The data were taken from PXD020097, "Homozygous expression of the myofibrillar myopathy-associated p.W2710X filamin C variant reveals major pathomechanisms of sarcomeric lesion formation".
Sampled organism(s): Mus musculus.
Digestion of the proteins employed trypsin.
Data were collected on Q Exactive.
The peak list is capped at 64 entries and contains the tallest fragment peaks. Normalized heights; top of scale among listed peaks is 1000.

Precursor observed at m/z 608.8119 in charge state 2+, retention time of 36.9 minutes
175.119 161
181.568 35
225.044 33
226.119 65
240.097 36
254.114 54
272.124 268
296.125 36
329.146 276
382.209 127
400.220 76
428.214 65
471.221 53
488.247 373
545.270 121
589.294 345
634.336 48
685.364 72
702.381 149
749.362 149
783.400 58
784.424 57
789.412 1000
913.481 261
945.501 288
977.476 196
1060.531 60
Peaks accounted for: 175.12 -> y1, 254.11 -> b2-H2O, 272.12 -> b2, 329.15 -> b3, 400.22 -> a4, 428.21 -> b4, 471.22 -> y4-NH3, 488.25 -> y4, 589.29 -> y5, 702.38 -> y6, 789.41 -> y7, 945.50 -> y9, 1060.53 -> y10
Hits:
  [Formyl]-KDGVSITPSER	low
  K[Formyl]DGVSITPSER	low
The site of the modification is ambiguous.
From protein: Titin (Ttn, A2ASS6) | Location: 6909-6919 | Taxon: Mus musculus | Measured neutral mass: 1215.609 Da